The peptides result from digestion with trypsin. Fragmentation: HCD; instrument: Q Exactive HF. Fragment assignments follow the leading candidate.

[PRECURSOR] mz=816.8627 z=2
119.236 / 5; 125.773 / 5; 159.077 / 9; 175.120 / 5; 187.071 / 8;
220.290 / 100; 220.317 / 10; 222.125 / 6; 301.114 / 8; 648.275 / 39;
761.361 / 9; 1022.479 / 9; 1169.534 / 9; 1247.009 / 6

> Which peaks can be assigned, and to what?
a2 159.077, y1 175.120, b2 187.071, b3 301.114, y5 648.275, y6 761.361, y8 1022.479, b10 1169.534

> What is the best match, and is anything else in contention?
DANYFNFIPSC(+57.02)ER
Certainty: 99%

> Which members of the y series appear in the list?
y1, y5, y6 and y8.